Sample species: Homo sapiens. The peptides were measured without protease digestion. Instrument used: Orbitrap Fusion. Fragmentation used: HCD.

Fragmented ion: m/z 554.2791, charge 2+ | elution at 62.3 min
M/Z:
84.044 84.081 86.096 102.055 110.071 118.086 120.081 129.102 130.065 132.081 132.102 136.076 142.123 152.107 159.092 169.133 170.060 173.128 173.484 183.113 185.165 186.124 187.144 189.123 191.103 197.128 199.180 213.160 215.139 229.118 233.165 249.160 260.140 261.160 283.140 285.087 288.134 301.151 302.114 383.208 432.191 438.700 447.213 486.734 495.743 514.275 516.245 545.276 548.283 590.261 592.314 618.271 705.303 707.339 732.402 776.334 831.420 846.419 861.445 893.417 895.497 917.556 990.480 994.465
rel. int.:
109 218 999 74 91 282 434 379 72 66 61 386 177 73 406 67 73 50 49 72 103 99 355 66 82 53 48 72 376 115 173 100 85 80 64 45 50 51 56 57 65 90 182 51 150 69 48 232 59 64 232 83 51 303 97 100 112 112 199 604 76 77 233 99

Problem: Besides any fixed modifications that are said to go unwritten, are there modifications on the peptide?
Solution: Negative.

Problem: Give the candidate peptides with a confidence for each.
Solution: LTWDGKMSAV
ID confidence: very high
Lower-ranked matches: none close

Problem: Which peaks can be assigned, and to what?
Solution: 118.09 = y1, 189.12 = y2, 592.31 = y6, 707.34 = y7, 893.42 = y8, 447.21 = y8++, 994.47 = y9, 215.14 = b2, 516.25 = b4, 990.48 = b9, 495.74 = b9++, 438.70 = y8-NH3++, 197.13 = b2-H2O, 383.21 = b3-H2O, 486.73 = b9-H2O++, 187.14 = a2, 545.28 = parent-H2O++, 186.12 = internal GK, 260.14 = internal TW-CO, 288.13 = internal TW, 301.15 = internal DGK, 302.11 = internal WD, 432.19 = internal DGKM, 84.08 = imm. K-NH3, 86.10 = imm. L/I, 159.09 = imm. W

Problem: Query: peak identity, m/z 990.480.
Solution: The annotation at m/z 990.480 is b9, which stands for the first 9 residues (LTWDGKMSA), charge 1+.

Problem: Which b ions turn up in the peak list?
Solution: b2, b4 and b9.

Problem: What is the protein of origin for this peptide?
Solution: Ubiquitin carboxyl-terminal hydrolase 36 (USP36, Q9P275), residues 1043 to 1052.